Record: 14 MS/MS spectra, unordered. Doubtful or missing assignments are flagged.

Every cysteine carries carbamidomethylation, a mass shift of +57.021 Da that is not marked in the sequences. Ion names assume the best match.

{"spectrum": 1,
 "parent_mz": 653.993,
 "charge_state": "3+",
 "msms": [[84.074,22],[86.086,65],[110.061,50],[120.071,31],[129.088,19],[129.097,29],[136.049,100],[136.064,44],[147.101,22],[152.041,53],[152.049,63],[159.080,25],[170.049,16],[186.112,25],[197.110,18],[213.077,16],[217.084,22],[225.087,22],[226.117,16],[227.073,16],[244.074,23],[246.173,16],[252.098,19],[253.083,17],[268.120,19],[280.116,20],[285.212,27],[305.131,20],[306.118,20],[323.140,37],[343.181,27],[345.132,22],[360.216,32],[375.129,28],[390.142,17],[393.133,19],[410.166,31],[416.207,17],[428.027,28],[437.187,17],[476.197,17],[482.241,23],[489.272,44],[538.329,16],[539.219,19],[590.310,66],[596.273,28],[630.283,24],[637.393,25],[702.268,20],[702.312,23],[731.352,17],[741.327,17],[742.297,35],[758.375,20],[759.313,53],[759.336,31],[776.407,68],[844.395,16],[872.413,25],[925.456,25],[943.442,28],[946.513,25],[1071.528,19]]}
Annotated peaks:
m/z 776.41: y6
m/z 590.31: y5
m/z 759.31: b7
m/z 489.27: y4
m/z 323.14: b3
m/z 742.30: b7-NH3
m/z 943.44: b9
m/z 872.41: b8
m/z 946.51: y8
m/z 758.38: y6-H2O
m/z 305.13: b3-H2O
m/z 306.12: b3-NH3
m/z 539.22: b5
m/z 1071.53: y10-NH3
Rank 1: ANHSEYGLAAGLWTENVK
Conf.: 90%
Share of listed intensity explained: 26%; Cleavages seen: 9 of 17; Measured neutral mass: 1958.957 Da

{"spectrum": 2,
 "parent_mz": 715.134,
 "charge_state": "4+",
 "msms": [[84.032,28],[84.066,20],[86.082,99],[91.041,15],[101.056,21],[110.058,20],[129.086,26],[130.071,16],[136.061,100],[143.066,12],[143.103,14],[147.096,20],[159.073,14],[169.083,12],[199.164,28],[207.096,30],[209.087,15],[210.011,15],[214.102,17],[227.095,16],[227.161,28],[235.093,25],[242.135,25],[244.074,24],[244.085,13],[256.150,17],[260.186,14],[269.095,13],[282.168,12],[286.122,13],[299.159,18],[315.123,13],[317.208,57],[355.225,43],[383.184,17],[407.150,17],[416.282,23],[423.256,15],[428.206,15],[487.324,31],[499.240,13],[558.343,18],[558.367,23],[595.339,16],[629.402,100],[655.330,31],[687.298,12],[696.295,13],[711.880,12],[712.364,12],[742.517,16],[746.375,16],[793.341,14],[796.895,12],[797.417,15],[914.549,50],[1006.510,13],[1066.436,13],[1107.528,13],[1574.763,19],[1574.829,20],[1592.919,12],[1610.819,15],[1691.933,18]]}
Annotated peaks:
m/z 629.40: y7
m/z 914.55: y10
m/z 487.32: y5
m/z 655.33: b11++
m/z 416.28: y4
m/z 558.37: y6
m/z 746.38: b13-H2O++
m/z 1610.82: b14
m/z 796.90: b14-H2O++
m/z 711.88: b12++
Rank 1: ILQMHANSREEISTVYAGDIAAAVGLK
Conf.: 90%
Share of listed intensity explained: 21%; Cleavages seen: 8 of 26; Measured neutral mass: 2856.507 Da

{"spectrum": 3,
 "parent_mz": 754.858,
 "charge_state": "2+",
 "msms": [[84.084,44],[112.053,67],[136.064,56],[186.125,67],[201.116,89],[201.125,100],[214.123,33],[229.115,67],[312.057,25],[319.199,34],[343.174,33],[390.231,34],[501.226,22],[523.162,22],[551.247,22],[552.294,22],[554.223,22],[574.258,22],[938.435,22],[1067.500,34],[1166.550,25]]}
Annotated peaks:
m/z 201.13: a2
m/z 229.12: b2
m/z 390.23: y4
m/z 319.20: y3
m/z 1067.50: y11
m/z 1166.55: y12
m/z 938.44: y10
Rank 1: DLNVESTGDTSAATK
Conf.: 90%
Share of listed intensity explained: 37%; Cleavages seen: 6 of 14; Measured neutral mass: 1507.701 Da

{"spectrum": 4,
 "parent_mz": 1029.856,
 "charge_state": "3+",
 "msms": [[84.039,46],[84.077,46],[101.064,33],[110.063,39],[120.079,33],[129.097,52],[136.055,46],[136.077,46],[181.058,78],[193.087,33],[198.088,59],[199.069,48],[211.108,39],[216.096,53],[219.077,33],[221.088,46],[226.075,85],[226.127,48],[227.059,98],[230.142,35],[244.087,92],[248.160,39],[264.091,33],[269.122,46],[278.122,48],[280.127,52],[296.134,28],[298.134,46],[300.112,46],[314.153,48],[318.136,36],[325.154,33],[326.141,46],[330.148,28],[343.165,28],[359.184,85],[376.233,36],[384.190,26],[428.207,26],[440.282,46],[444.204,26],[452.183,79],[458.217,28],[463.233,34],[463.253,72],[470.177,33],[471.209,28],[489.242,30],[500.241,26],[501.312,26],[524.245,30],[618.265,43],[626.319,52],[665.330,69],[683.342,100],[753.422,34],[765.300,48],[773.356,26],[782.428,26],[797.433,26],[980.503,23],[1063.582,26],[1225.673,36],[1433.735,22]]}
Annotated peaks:
m/z 683.34: y6
m/z 463.25: y4
m/z 665.33: y6-H2O
m/z 216.10: a2
m/z 626.32: y5
m/z 326.14: b3-NH3
m/z 136.08: Imm-Y
m/z 618.27: b6
m/z 248.16: y2
m/z 325.15: b3-H2O
m/z 120.08: Imm-F
m/z 343.17: b3
Rank 1: QDVGSMQVQGGALRDVTVESTFVGYSQTK
Conf.: 60%
Measured neutral mass: 3086.546 Da

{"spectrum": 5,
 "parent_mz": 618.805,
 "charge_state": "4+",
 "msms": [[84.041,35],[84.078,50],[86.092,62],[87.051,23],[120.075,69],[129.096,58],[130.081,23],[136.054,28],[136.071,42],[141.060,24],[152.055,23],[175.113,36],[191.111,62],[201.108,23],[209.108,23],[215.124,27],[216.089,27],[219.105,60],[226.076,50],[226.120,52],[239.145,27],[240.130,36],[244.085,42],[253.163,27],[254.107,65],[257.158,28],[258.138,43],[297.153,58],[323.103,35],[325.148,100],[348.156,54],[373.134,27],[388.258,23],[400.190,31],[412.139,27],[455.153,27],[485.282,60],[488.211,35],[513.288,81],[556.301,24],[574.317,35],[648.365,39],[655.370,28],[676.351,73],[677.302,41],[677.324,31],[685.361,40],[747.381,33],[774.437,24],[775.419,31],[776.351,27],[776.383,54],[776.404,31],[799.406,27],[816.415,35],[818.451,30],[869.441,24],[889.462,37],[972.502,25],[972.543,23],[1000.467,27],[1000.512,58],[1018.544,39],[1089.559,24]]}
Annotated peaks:
m/z 325.15: b4
m/z 297.15: a4
m/z 226.12: a3
m/z 574.32: y5
m/z 816.42: y7
m/z 488.21: b5
m/z 257.16: y2-H2O
m/z 1000.47: b9
m/z 556.30: y5-H2O
m/z 388.26: y3
Rank 1: [-17.0265]-QAAAYIRNEVANEENNQDALQK
Conf.: 90%
Share of listed intensity explained: 17%; Cleavages seen: 6 of 21; Measured neutral mass: 2471.191 Da

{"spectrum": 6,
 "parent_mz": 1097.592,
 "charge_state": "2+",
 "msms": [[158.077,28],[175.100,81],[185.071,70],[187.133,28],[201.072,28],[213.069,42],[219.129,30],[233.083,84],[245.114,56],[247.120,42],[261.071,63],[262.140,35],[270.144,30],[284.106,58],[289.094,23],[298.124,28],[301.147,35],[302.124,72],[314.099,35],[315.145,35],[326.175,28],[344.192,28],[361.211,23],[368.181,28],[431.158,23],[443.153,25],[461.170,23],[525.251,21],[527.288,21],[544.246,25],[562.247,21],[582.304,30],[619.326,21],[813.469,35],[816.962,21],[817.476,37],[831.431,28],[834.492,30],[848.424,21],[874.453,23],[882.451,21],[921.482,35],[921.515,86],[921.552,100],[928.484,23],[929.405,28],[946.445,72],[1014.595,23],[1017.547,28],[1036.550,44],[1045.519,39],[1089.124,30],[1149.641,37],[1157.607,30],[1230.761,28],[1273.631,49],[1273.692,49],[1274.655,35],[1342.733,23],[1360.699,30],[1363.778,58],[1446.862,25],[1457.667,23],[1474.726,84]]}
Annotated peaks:
m/z 921.52: y8
m/z 1474.73: b13
m/z 946.45: b8
m/z 1273.63: b11
m/z 1036.55: y9
m/z 1045.52: b9
m/z 1149.64: y10
m/z 817.48: y7-NH3
m/z 834.49: y7
m/z 344.19: y3-NH3
m/z 929.41: b8-NH3
m/z 443.15: b4-H2O
m/z 461.17: b4
m/z 1457.67: b13-NH3
m/z 816.96: y14++
Rank 1: EMAETLRDVIDSNIFVVSR
Conf.: 90%
Share of listed intensity explained: 26%; Cleavages seen: 8 of 18; Measured neutral mass: 2193.169 Da

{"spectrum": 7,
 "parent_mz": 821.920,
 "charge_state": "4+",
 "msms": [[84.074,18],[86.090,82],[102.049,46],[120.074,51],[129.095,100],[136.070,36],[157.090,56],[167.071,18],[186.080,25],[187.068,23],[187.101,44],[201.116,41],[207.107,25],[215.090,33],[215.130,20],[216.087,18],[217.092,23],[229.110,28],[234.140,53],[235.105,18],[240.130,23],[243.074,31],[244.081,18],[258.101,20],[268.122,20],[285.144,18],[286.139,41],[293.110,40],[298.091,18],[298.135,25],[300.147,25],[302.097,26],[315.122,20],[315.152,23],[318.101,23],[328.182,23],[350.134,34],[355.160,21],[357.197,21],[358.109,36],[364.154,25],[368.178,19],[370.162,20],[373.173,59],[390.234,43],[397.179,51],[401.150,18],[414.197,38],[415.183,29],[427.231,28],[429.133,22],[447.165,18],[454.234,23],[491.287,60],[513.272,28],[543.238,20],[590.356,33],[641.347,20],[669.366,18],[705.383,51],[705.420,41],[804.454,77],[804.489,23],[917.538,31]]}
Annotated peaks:
m/z 804.45: y8
m/z 491.29: y5
m/z 705.38: y7
m/z 390.23: y4
m/z 286.14: b3
m/z 590.36: y6
m/z 917.54: y9
Rank 1: GVEMDAYEVGQEVKVEIFSAGEIVDVTGVSK
Conf.: 90%
Share of listed intensity explained: 16%; Cleavages seen: 7 of 30; Measured neutral mass: 3283.651 Da

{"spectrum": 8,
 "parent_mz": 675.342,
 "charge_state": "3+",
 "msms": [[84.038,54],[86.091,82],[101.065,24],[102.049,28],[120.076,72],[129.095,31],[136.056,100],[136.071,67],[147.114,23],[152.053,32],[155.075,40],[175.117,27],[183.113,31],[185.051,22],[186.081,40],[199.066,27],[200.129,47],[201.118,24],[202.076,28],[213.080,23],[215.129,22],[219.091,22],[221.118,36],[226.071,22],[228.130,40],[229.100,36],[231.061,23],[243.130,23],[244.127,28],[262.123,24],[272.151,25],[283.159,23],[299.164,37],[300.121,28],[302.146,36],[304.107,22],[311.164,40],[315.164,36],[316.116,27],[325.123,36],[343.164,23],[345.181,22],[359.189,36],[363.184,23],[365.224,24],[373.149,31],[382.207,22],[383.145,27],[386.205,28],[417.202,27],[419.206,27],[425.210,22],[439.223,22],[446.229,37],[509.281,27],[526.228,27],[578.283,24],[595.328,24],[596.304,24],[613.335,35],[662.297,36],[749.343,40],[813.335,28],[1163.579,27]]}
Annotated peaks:
m/z 446.23: y4-CH4SO
m/z 613.34: b6
m/z 244.13: y2-H2O
m/z 813.34: y7
m/z 596.30: b6-NH3
m/z 595.33: b6-H2O
m/z 363.18: y3
m/z 147.11: y1
m/z 345.18: y3-H2O
Rank 1: NITVNAIAPGFISTDM[+15.9949]TDK
Conf.: 90%
Share of listed intensity explained: 12%; Cleavages seen: 4 of 18; Measured neutral mass: 2023.004 Da

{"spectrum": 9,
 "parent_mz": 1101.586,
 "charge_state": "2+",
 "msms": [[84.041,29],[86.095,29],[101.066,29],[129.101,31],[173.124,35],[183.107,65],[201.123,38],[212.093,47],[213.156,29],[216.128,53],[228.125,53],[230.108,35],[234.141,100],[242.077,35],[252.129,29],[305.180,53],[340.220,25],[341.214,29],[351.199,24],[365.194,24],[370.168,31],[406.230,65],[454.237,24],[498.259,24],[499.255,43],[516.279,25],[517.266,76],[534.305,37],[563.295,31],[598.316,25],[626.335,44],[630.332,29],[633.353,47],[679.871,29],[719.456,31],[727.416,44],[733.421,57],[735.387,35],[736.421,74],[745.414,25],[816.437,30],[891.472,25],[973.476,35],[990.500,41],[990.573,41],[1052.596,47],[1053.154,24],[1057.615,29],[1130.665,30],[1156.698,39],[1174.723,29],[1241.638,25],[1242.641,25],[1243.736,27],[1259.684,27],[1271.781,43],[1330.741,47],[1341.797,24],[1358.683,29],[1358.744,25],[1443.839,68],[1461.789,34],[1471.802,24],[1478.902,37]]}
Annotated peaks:
m/z 234.14: y2
m/z 517.27: y5-NH3
m/z 406.23: y4
m/z 305.18: y3
m/z 633.35: y6
m/z 990.50: b10-H3PO4
m/z 201.12: b2
m/z 1461.79: y14-NH3
m/z 129.10: y1-H2O
m/z 86.10: Imm-L/I
m/z 341.21: internal LVQ
m/z 630.33: b13-H3PO4++
m/z 679.87: b14-H3PO4++
m/z 516.28: y5-H2O
m/z 1341.80: y13
m/z 1471.80: b15-H3PO4
Rank 1: VTADS[+79.9663]GIHARPATVLVQTASK
Conf.: 80%
Other contenders: VT[+79.9663]ADSGIHARPATVLVQTASK (prob. 5%)
The fragments leave the site open.
Measured neutral mass: 2201.157 Da

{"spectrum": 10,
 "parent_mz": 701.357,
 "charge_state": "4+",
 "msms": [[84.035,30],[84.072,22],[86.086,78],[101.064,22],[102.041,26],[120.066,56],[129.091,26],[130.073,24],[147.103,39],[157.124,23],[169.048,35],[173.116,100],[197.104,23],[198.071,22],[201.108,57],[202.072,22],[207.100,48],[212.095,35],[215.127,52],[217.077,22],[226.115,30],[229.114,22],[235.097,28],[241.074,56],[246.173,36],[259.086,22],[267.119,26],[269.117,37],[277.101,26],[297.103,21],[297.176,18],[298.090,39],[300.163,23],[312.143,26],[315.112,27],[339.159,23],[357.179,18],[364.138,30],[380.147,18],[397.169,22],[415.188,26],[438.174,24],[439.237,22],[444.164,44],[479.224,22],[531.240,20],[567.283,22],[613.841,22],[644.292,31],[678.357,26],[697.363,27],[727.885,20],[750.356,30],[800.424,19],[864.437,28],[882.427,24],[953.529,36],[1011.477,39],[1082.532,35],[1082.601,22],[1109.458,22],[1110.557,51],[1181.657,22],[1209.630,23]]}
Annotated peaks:
m/z 644.29: b6
m/z 678.36: y13++
m/z 1209.63: y12-NH3
m/z 613.84: y12++
m/z 727.89: y14++
Rank 1: SLEEGQEVSFEIVEGNRGPQASNVVK
Conf.: 60%
Measured neutral mass: 2801.399 Da

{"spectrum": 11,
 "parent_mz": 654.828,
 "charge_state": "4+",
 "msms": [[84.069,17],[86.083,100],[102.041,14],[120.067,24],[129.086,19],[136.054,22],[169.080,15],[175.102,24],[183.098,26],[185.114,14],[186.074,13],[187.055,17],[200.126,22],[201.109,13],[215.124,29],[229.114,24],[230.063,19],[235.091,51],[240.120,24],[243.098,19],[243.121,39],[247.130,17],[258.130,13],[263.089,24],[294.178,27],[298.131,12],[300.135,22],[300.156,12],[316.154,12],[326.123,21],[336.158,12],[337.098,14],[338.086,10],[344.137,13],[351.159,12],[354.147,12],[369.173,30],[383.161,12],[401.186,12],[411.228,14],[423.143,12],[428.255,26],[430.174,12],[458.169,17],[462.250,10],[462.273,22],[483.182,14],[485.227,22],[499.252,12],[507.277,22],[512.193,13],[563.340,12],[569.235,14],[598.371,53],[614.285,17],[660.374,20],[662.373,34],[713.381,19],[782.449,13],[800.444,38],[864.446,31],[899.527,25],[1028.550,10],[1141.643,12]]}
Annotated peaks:
m/z 598.37: y6-CH4SO
m/z 662.37: y6
m/z 485.23: b4
m/z 614.29: b5
Rank 1: IENQEGVDNIDAILEVSDGLM[+15.9949]VAR
Conf.: 60%
Measured neutral mass: 2615.283 Da

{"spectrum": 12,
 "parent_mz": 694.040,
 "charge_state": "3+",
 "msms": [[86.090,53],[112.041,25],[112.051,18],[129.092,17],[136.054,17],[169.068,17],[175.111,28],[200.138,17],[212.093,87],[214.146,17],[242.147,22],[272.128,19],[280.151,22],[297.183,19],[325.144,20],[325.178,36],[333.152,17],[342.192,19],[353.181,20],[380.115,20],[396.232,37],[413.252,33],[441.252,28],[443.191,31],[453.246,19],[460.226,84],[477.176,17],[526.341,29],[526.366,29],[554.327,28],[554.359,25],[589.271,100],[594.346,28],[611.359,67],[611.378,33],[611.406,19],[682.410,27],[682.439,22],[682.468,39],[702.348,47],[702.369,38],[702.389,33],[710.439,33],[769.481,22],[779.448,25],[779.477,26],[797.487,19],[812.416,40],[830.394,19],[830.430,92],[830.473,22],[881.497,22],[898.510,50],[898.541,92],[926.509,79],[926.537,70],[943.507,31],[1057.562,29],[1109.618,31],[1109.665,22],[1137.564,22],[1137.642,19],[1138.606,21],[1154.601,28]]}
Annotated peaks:
m/z 589.27: y5
m/z 830.43: b16-H2O++
m/z 460.23: y4
m/z 926.51: b9
m/z 611.36: b6
m/z 898.51: a9
m/z 702.35: y6
m/z 812.42: y7-H2O
m/z 710.44: b7
m/z 443.19: y4-NH3
m/z 943.51: y8
m/z 594.35: b6-NH3
m/z 441.25: b4
m/z 1154.60: y10
m/z 779.45: b8-H2O
m/z 682.44: a7
m/z 1137.56: y10-NH3
m/z 297.18: b6-H2O++
m/z 342.19: b3
m/z 453.25: internal PNIQ
Rank 1: RANVLGVSEPNIQIEGNNR
Conf.: 99%
Share of listed intensity explained: 40%; Cleavages seen: 9 of 18; Measured neutral mass: 2079.098 Da

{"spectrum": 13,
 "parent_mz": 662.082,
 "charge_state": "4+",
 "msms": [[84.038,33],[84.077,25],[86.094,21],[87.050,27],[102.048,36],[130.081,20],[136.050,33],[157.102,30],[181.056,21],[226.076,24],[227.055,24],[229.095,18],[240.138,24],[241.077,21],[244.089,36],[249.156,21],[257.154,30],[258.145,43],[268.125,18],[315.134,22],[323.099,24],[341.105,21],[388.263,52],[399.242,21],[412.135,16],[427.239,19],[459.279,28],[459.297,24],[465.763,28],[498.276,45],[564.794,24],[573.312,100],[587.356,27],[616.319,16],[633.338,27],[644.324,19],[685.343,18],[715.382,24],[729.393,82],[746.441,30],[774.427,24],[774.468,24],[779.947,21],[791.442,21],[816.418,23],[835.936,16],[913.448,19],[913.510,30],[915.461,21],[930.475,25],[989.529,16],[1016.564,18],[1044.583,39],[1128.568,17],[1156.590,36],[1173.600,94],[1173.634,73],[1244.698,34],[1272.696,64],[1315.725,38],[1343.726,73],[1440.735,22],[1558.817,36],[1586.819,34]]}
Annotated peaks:
m/z 1173.60: b10
m/z 729.39: b13++
m/z 1343.73: b12
m/z 1272.70: b11
m/z 388.26: y3
m/z 498.28: b5
m/z 258.15: y2-NH3
m/z 1044.58: b9
m/z 1156.59: b10-NH3
m/z 1558.82: a14
m/z 1586.82: b14
m/z 1244.70: a11
m/z 913.51: b8-NH3
m/z 746.44: a7
m/z 465.76: b8++
m/z 930.48: y8
m/z 459.30: y4
m/z 774.43: b7
m/z 816.42: y7
m/z 1440.74: b13-NH3
m/z 315.13: internal ANE
m/z 86.09: Imm-L/I
m/z 915.46: b16++
m/z 913.45: y8-NH3
m/z 644.32: b6-NH3
m/z 427.24: b4
m/z 229.10: internal NN
m/z 685.34: y6-NH3
Rank 1: RQAAAYIRNEVANEENNQDALQK
Conf.: 99%
Share of listed intensity explained: 50%; Cleavages seen: 14 of 22; Measured neutral mass: 2644.299 Da

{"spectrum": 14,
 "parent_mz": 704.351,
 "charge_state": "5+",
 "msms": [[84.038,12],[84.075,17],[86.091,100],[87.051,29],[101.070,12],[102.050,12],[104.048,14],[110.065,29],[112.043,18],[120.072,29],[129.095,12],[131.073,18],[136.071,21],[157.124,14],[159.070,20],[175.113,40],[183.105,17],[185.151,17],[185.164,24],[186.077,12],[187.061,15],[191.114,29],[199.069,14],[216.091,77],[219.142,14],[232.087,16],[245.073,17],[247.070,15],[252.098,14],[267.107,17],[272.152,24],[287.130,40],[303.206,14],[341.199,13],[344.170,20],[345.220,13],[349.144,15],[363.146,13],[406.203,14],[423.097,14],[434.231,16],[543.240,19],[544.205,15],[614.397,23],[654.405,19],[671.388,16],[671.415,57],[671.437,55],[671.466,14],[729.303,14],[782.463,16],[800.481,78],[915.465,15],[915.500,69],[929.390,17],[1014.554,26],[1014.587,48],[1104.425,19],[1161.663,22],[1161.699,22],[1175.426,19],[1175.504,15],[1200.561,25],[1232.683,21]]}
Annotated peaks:
m/z 915.50: y8
m/z 671.42: y6
m/z 1014.55: y9
m/z 614.40: y5
m/z 1232.68: y11
m/z 654.41: y6-NH3
m/z 782.46: y7-H2O
m/z 101.07: Imm-Q
Rank 1: SAIANAEHNYEMDANNLVISQAFVDEGPTLKR
Conf.: 60%
Measured neutral mass: 3516.719 Da

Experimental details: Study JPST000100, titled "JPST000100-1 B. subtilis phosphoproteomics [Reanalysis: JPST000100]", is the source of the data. Sample origin: Bacillus subtilis. Protein cleavage by trypsin. Source instrument: TripleTOF 5600.